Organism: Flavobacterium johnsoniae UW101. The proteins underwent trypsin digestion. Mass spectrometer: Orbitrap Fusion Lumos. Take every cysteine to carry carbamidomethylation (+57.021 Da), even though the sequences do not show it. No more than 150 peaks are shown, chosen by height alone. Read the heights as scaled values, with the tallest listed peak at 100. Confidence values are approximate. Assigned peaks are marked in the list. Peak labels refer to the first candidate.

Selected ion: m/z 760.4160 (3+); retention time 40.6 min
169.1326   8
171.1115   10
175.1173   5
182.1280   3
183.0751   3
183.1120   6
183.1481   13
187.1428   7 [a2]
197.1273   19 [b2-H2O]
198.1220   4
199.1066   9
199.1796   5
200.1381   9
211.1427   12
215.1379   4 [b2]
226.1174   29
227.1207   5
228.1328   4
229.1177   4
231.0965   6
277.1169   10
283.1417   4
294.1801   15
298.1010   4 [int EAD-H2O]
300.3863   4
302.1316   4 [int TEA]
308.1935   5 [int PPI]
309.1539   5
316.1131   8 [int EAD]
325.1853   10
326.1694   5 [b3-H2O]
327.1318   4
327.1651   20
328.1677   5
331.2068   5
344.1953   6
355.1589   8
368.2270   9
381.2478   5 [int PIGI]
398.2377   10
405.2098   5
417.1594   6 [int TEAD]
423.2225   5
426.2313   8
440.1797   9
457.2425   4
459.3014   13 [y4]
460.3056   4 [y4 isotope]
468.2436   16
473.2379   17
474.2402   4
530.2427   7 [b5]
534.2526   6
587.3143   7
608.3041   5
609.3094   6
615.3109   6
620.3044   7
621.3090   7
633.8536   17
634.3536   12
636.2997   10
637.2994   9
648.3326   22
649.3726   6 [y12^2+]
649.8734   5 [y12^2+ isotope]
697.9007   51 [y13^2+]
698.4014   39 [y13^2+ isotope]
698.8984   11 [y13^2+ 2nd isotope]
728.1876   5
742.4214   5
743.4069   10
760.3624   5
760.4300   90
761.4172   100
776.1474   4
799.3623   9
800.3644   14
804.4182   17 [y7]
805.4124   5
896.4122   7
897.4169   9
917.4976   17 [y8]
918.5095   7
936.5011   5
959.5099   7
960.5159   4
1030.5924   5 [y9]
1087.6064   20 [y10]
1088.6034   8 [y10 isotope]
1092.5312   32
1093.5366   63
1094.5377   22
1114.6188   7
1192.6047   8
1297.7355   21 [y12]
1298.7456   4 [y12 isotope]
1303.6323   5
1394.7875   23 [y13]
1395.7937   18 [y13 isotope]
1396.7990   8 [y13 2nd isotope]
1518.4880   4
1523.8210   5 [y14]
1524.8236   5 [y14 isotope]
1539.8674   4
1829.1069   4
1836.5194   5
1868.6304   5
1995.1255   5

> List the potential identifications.
ITEADLIEPPIGIITEN(+0.98)GVRK
Match confidence: 95%